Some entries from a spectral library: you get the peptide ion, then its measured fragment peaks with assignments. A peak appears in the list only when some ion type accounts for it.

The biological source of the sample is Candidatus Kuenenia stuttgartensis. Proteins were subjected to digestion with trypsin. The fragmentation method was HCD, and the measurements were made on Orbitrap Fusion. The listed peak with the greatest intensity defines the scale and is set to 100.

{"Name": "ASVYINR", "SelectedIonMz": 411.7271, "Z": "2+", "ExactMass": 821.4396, "peak_list": {"131.082": [12, "a_2"],"136.076": [20, "immonium Y"],"141.067": [4, "b_2-18"],"158.093": [3, "y_1-17"],"159.077": [11, "b_2"],"159.114": [16, "internal-SV-28"],"169.098": [1, "internal-SV-18"],"175.120": [18, "y_1"],"187.109": [3, "internal-SV"],"228.135": [2, "internal-IN"],"235.145": [9, "internal-VY-28"],"240.136": [11, "b_3-18"],"249.161": [8, "internal-YI-28"],"258.146": [2, "b_3"],"263.140": [4, "internal-VY"],"272.137": [16, "y_2-17"],"277.156": [3, "internal-YI"],"283.160": [2, "y_4^2+"],"289.163": [12, "y_2"],"350.173": [1, "internal-SVY"],"385.221": [5, "y_3-17"],"391.200": [1, "internal-YIN"],"402.248": [38, "y_3"],"548.285": [7, "y_4-17"],"565.312": [100, "y_4"],"647.354": [1, "y_5-17"],"664.381": [32, "y_5"],"733.402": [3, "y_6-18"],"751.413": [11, "y_6"]}}
Reliability: 0.98

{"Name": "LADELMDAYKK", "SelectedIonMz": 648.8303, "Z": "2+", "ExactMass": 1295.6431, "peak_list": {"129.103": [38, "y_1-18"],"130.087": [9, "y_1-17"],"136.076": [8, "immonium Y"],"147.114": [21, "y_1"],"157.134": [93, "a_2"],"185.130": [67, "b_2"],"187.072": [14, "internal-AD"],"217.083": [13, "internal-DE-28"],"243.135": [7, "internal-EL"],"245.078": [42, "internal-DE"],"257.199": [5, "y_2-18"],"275.209": [31, "y_2"],"292.167": [16, "internal-YK"],"300.157": [50, "b_3"],"316.116": [23, "internal-ADE"],"318.113": [12, "internal-MDA"],"350.137": [5, "internal-DAY"],"358.163": [25, "internal-DEL"],"401.205": [16, "a_4"],"411.189": [7, "b_4-18"],"429.200": [36, "b_4"],"438.273": [21, "y_3"],"481.178": [7, "internal-MDAY"],"490.252": [9, "y_8-18^2+"],"499.257": [4, "y_8^2+"],"499.759": [5, "y_8^2+ M+1"],"509.311": [37, "y_4"],"514.290": [9, "a_5"],"542.285": [6, "b_5"],"556.771": [21, "y_9^2+"],"557.273": [23, "y_9^2+ M+1"],"592.290": [22, "y_10^2+"],"592.792": [29, "y_10^2+ M+1"],"624.339": [44, "y_5"],"737.368": [5, "y_6-18"],"755.380": [91, "y_6"],"868.464": [64, "y_7"],"979.497": [9, "y_8-18"],"997.508": [33, "y_8"],"1094.524": [6, "y_9-18"],"1095.525": [7, "y_9-18 M+1"],"1112.535": [97, "y_9"],"1113.537": [100, "y_9 M+1"],"1183.572": [41, "y_10"],"1184.575": [47, "y_10 M+1"]}}
Reliability: 0.99

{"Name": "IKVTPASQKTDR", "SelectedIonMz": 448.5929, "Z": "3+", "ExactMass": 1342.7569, "peak_list": {"175.120": [22, "y_1"],"242.188": [19, "b_2"],"367.695": [7, "y_6^2+"],"391.196": [14, "y_3"],"403.214": [10, "y_7^2+"],"410.900": [6, "y_11^3+"],"442.734": [7, "y_8-18^2+"],"451.740": [100, "y_8^2+"],"493.259": [7, "y_9-18^2+"],"502.264": [33, "y_9^2+"],"519.291": [16, "y_4"],"551.799": [10, "y_10^2+"],"606.838": [5, "y_11-18^2+"],"615.846": [12, "y_11^2+"],"647.351": [5, "y_5"],"734.383": [29, "y_6"],"805.420": [20, "y_7"],"902.473": [57, "y_8"],"1003.521": [9, "y_9"]}}
Reliability: 0.99

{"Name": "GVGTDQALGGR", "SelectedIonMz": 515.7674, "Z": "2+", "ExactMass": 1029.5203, "peak_list": {"129.103": [77, "a_2"],"131.082": [5, "internal-GT-28"],"157.098": [24, "b_2"],"159.077": [8, "internal-GT"],"175.120": [6, "y_1"],"214.120": [7, "b_3"],"217.083": [2, "internal-TD"],"232.142": [4, "y_2"],"244.094": [6, "internal-DQ"],"272.137": [3, "y_3-17"],"289.163": [35, "y_3"],"297.158": [2, "b_4-18"],"315.131": [3, "internal-DQA"],"315.168": [3, "b_4"],"350.176": [2, "y_7-17^2+"],"385.221": [2, "y_4-17"],"402.248": [31, "y_4"],"412.185": [3, "b_5-18"],"428.719": [15, "y_9-18^2+"],"473.285": [40, "y_5"],"478.254": [2, "y_10-18^2+"],"506.765": [11, "prec-18^2+"],"584.318": [10, "y_6-17"],"601.345": [38, "y_6"],"699.345": [3, "y_7-17"],"716.372": [45, "y_7"],"817.420": [14, "y_8"],"874.442": [100, "y_9"]}}
Reliability: 0.99

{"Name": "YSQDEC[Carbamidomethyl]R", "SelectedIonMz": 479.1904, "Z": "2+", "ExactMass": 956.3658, "peak_list": {"136.076": [100, "immonium Y"],"223.109": [25, "a_2"],"335.151": [20, "y_2"],"464.194": [21, "y_3"],"579.222": [30, "y_4"],"690.251": [10, "y_5-17"],"707.281": [35, "y_5"],"794.314": [65, "y_6"]}}
Reliability: 0.99

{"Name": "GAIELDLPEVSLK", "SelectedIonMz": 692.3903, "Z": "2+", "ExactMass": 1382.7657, "peak_list": {"129.103": [4, "y_1-18"],"147.114": [7, "y_1"],"215.140": [15, "internal-IE-28"],"227.104": [8, "internal-PE"],"242.151": [39, "b_3"],"243.135": [29, "internal-IE"],"326.173": [15, "internal-DLP"],"340.152": [6, "internal-ELD-18"],"343.199": [13, "a_4"],"347.231": [26, "y_3"],"353.184": [5, "b_4-18"],"358.163": [6, "internal-ELD"],"371.194": [30, "b_4"],"413.205": [6, "internal-PEVS"],"439.257": [8, "internal-LDLP"],"446.299": [16, "y_4"],"456.284": [5, "a_5"],"471.247": [5, "internal-IELD"],"484.279": [4, "b_5"],"526.290": [7, "internal-PEVSL"],"599.307": [8, "b_6"],"654.385": [4, "y_6-18"],"672.396": [100, "y_6"],"785.481": [45, "y_7"],"900.508": [85, "y_8"],"1013.593": [74, "y_9"],"1124.626": [9, "y_10-18"],"1142.636": [54, "y_10"]}}
Reliability: 0.99